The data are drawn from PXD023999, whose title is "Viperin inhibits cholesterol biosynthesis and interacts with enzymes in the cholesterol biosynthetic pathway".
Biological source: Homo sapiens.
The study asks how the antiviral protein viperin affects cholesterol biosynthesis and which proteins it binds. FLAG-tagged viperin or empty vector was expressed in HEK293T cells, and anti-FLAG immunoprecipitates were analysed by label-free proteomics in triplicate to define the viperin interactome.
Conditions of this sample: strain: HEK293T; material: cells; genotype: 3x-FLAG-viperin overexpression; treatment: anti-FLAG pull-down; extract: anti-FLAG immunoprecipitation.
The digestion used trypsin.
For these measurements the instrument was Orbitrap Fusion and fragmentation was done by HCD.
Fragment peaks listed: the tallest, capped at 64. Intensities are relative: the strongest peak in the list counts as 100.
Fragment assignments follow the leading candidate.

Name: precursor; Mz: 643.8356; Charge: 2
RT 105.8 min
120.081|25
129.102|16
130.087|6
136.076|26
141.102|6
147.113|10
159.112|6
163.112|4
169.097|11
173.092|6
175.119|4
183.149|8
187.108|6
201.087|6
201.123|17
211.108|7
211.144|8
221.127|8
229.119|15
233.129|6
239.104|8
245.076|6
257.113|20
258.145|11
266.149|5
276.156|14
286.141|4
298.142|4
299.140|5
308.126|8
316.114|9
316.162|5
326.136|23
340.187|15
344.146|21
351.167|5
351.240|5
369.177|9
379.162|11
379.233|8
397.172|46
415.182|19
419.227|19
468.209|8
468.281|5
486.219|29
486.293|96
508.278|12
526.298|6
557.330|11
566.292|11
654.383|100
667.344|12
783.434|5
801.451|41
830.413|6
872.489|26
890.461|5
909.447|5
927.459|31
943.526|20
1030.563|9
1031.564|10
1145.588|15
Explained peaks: 136.076 Imm-Y, 239.104 y2, 316.114 b3, 397.172 b4-18, 415.182 b4, 468.209 b5-18, 486.219 b5, 508.278 y5, 801.451 y8, 872.489 y9, 1030.563 b11-18, 1031.564 b11-18 isotope
Candidates:
1) GEEVAVPPGLVGY	55%
Observed mass: 1285.657 Da